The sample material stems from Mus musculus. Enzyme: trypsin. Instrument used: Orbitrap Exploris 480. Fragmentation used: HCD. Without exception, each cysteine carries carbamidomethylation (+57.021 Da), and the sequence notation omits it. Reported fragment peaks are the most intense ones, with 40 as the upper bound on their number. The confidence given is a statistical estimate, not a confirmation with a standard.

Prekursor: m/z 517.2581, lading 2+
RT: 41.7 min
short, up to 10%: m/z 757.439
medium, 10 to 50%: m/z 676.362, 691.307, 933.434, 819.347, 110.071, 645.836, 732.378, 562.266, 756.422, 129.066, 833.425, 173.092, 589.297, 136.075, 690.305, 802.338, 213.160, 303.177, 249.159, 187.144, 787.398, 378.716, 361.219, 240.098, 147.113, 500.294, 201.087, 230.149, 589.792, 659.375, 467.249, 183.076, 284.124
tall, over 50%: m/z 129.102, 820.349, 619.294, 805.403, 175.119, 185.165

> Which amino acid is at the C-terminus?
Arginine (R).

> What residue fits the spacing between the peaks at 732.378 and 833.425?
The two peaks differ by 101.047; this matches threonine (T), residue mass 101.048.

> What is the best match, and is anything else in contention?
EATLGSHYR
Est. probability: 0.99

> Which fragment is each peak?
imm. H: 110.07
imm. Y: 136.08
a2: 173.09
y1: 175.12
b2-H2O: 183.08
b2: 201.09
b3-H2O: 284.12
y5: 619.29
y6: 732.38
y7: 833.43

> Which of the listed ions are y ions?
y1, y5, y6 and y7.